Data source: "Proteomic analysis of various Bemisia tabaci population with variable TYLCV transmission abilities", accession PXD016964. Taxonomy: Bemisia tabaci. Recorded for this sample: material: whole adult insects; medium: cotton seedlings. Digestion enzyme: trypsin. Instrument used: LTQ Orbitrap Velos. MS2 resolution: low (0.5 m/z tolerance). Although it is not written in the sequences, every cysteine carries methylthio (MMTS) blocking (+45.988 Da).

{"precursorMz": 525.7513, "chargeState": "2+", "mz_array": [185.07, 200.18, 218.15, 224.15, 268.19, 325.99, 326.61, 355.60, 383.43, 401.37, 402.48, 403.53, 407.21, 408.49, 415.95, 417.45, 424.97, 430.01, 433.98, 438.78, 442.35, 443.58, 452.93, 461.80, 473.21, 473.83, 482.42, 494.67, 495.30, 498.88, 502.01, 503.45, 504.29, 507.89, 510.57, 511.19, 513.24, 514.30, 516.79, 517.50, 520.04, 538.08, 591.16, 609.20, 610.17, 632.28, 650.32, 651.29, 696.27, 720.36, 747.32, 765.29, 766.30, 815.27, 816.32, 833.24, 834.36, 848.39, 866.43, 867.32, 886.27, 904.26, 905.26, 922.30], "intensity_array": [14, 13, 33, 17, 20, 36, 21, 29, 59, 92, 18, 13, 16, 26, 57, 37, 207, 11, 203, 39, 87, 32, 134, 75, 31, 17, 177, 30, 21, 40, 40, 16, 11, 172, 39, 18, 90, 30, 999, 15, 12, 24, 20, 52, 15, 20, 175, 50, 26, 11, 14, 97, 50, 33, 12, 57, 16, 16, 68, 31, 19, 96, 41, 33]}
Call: SPTDHASHAK
Estimated confidence: 0.99
Modifications: none
Elemental formula: C43H67N15O16
Monoisotopic mass: 1049.4890 Da
Error: -0.9 ppm
Share of listed intensity explained: 69%
Backbone bonds with an ion: 9 of 9
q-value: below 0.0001
Measured neutral mass: 1049.488 Da
Stretches of unproven order: none
Marked peaks: y2 at 218.15; y4 at 442.35; y5 at 513.24; y6 at 650.32; y7 at 765.29; y8 at 866.43; y8^2 at 433.98; y9^2 at 482.42; b4 at 401.37; b5 at 538.08; b6 at 609.20; b7 at 696.27; b8 at 833.24; b9 at 904.26; b9^2 at 452.93; y5-H2O at 495.30; y6-H2O at 632.28; b6-H2O at 591.16; b8-H2O at 815.27; parent-H2O^2 at 516.79; b4 isotope at 402.48; y5 isotope at 514.30; b6 isotope at 610.17; y6 isotope at 651.29; y7 isotope at 766.30; b8-H2O isotope at 816.32; b8 isotope at 834.36; y8 isotope at 867.32; b9 isotope at 905.26